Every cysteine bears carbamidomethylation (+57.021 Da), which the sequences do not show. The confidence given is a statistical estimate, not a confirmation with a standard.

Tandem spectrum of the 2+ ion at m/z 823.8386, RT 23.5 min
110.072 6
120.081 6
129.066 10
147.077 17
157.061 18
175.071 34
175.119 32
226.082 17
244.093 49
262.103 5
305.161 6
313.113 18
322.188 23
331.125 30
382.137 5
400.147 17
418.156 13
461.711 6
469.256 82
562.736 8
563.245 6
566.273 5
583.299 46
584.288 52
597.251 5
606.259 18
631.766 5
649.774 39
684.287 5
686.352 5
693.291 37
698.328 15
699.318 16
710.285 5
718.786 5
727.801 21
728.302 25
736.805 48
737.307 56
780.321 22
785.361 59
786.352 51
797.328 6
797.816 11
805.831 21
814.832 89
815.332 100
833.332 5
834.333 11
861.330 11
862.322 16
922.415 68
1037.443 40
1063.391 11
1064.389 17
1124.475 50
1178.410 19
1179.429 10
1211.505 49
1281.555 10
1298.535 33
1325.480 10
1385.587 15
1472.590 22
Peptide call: SSSSSSSN(+0.98)HSDNFFR
Match probability: 0.99
Not ruled out: none in contention
Error: +1.3 ppm; Intensity explained: 81%; Backbone bonds with an ion: 14 of 14; From protein: Phosphatidylinositol-3,5-bisphosphate 3-phosphatase MTMR14 (MTMR14, Q8NCE2); Location: 512-526; Protein's organism: Homo sapiens
Peak labels: [(175.119, "y1"), (322.188, "y2"), (469.256, "y3"), (583.299, "y4"), (698.328, "y5"), (785.361, "y6"), (922.415, "y7"), (461.711, "y7^2"), (1037.443, "y8"), (1124.475, "y9"), (562.736, "y9^2"), (1211.505, "y10"), (606.259, "y10^2"), (1298.535, "y11"), (649.774, "y11^2"), (1385.587, "y12"), (693.291, "y12^2"), (1472.590, "y13"), (736.805, "y13^2"), (780.321, "y14^2"), (175.071, "b2"), (262.103, "b3"), (862.322, "b9"), (1064.389, "b11"), (1178.410, "b12"), (1325.480, "b13"), (305.161, "y2-NH3"), (566.273, "y4-NH3"), (597.251, "y10-H2O^2"), (684.287, "y12-H2O^2"), (727.801, "y13-H2O^2"), (728.302, "y13-NH3^2"), (157.061, "b2-H2O"), (244.093, "b3-H2O"), (331.125, "b4-H2O"), (418.156, "b5-H2O"), (147.077, "a2"), (814.832, "prec-H2O^2"), (815.332, "prec-NH3^2"), (110.072, "H immonium"), (120.081, "F immonium"), (737.307, "y13^2 iso1")]

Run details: The sample was obtained from Homo sapiens. Peptides were produced with trypsin as the protease. Fragmentation was carried out by HCD.